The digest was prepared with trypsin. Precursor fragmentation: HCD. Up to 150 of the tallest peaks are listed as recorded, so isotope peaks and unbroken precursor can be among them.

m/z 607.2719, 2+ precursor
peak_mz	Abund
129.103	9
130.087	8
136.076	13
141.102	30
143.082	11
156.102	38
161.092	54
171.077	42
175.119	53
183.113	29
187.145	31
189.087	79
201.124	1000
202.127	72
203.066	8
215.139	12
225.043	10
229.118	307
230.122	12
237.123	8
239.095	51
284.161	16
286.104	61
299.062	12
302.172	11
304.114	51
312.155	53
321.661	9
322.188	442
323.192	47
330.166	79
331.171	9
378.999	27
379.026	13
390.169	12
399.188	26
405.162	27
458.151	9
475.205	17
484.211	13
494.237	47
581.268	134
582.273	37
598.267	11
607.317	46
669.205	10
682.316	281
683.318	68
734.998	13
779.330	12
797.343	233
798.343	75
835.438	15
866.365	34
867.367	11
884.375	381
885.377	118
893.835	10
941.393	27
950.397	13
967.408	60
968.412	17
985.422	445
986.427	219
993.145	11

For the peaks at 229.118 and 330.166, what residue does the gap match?
The match is threonine (T): gap 101.048, residue mass 101.048.

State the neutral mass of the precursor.
1212.529 Da; that is (m/z − 1.00728) times 2.

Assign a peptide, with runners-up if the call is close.
DITSDTSGDFR (confidence 0.99)

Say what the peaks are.
161.09 = internal TS-CO, 171.08 = internal TS-H2O, 175.12 = y1, 187.15 = internal IT-CO, 189.09 = internal TS, 201.12 = a2, 202.13 = a2 isotope, 203.07 = internal SD, 215.14 = internal IT, 229.12 = b2, 230.12 = b2 isotope, 286.10 = internal TSD-H2O, 302.17 = a3, 304.11 = internal TSD, 312.16 = b3-H2O, 322.19 = y2, 323.19 = y2 isotope, 330.17 = b3, 331.17 = b3 isotope, 390.17 = y7-H2O++, 399.19 = b4-H2O, 405.16 = internal TSDT, 484.21 = y9-H2O++, 494.24 = y4, 581.27 = y5, 582.27 = y5 isotope, 598.27 = prec-H2O++, 682.32 = y6, 683.32 = y6 isotope, 779.33 = y7-H2O, 797.34 = y7, 798.34 = y7 isotope, 866.37 = y8-H2O, 867.37 = y8-H2O isotope, 884.38 = y8, 885.38 = y8 isotope, 967.41 = y9-H2O, 968.41 = y9-H2O isotope, 985.42 = y9, 986.43 = y9 isotope

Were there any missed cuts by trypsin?
None present.